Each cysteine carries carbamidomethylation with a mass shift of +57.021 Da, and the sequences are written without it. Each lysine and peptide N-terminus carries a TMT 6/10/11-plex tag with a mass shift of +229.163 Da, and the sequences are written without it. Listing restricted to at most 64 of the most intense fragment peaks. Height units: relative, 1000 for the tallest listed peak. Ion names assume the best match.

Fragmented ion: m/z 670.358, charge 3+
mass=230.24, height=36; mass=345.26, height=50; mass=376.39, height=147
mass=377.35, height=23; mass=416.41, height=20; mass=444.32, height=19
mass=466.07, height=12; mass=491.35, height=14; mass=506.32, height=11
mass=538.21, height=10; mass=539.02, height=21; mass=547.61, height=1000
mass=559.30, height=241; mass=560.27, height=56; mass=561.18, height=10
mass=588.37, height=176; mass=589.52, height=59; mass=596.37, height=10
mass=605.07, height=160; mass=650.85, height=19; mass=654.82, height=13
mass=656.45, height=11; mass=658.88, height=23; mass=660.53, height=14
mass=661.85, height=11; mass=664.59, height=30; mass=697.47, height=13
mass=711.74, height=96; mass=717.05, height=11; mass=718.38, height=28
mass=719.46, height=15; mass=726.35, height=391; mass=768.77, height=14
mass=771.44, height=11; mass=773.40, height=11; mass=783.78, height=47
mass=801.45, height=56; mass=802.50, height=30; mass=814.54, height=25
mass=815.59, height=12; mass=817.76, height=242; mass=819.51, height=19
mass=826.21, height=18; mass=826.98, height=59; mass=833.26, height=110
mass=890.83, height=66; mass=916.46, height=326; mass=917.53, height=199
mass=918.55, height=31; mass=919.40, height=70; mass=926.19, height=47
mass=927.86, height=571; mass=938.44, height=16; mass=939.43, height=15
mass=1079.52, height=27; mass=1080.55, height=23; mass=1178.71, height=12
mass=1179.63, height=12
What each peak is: 376.39 -> y1; 588.37 -> y3; 547.61 -> y7^2+; 605.07 -> y8^2+; 726.35 -> y10^2+; 833.26 -> y12^2+; 345.26 -> b1; 559.30 -> b3; 801.45 -> b5; 916.46 -> b6; 1079.52 -> b7; 711.74 -> b10^2+; 817.76 -> b12^2+; 814.54 -> y5-NH3; 664.59 -> parent-H2O^3+; 377.35 -> y1 M+1; 560.27 -> b3 M+1; 589.52 -> y3 M+1; 802.50 -> b5 M+1; 815.59 -> y5-NH3 M+1; 917.53 -> b6 M+1; 1080.55 -> b7 M+1
Peptide candidates:
* DVDLEDYVSRPDK: 99%
Formula: C82[13C]8H143N19[15N]2O30; Theoretical neutral mass: 2008.0519 Da; Intensity explained: 72%; Cleavages seen: 7 of 12; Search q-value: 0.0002; Protein match: 26S proteasome regulatory subunit 6B (PAPYR_3139, A0ABQ8UPX1); Residues: 2256-2268; Precursor neutral mass: 2008.052 Da

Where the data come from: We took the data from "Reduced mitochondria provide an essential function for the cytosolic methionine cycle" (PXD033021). The biological source of the sample is Paratrimastix pyriformis. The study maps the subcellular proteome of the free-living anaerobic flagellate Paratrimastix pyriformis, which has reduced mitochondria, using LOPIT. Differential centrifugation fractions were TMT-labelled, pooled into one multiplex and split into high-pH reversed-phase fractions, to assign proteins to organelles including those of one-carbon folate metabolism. Conditions of this sample: material: cells; tmt channels: differential centrifugation subcellular fractions (LOPIT). The proteins had been digested by trypsin. How were the spectra acquired? On Orbitrap Fusion, using CID. Fragment tolerance: 0.5 m/z.